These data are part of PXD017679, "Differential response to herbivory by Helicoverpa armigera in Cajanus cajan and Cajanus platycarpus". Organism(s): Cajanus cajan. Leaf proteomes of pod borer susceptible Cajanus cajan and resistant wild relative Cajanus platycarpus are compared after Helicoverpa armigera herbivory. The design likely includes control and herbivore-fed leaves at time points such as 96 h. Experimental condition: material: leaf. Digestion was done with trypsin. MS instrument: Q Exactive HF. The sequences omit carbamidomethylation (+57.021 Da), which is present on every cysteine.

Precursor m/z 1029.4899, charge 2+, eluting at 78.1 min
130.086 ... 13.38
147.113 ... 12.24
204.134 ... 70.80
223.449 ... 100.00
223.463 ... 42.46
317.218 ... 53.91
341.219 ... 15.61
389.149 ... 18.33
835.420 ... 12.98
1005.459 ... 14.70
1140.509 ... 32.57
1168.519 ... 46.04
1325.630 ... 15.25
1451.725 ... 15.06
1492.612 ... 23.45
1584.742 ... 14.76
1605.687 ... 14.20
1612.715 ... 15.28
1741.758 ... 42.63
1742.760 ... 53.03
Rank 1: ICDAFGANRYPFAEELGK 90%
Mods: only the fixed ones
Elemental formula: C92H136N24O28S
Calculated mass: 2056.9677 Da
Matched intensity: 59%
Cleavages seen: 8 of 17
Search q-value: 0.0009
Protein: V-type proton ATPase subunit a (KK1_021880, A0A151TMK3)
Fragment matches: y2 at 204.134, y3 at 317.218, b15 isotope at 1742.760, b10 at 1168.519, b15 at 1741.758, b3 at 389.149, b14 at 1612.715, y13 at 1451.725, b9 at 1005.459, y1-NH3 at 130.086, y15++ at 835.420, y1 at 147.113